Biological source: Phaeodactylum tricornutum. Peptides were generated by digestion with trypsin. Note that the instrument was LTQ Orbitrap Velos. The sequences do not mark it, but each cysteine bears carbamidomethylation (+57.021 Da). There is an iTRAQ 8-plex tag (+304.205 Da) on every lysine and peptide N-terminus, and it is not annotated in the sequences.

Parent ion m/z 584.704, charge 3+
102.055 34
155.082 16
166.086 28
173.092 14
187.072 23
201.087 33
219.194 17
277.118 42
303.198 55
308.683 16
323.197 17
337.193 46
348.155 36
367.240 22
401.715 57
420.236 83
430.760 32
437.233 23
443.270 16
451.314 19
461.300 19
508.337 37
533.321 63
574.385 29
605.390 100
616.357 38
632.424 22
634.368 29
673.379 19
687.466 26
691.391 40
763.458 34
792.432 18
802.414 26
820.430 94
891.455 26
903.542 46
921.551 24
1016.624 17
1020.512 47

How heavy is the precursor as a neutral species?
With 1.00728 as the proton mass, (m/z − 1.00728) × 3 = 1751.090 Da.

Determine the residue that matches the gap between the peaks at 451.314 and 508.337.
The match is glycine (G): gap 57.023, residue mass 57.021.

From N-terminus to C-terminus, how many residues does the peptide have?
11 amino acid residues.

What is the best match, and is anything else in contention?
1. TLLTSTILPGK (confident)

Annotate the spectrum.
[(451.314, "y1"), (508.337, "y2"), (605.390, "y3"), (303.198, "y3++"), (632.424, "b3"), (921.551, "b6"), (903.542, "b6-H2O"), (1016.624, "b7-H2O")]

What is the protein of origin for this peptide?
DNA topoisomerase 2 (PHATRDRAFT_21316, B7G298), residues 482 to 492.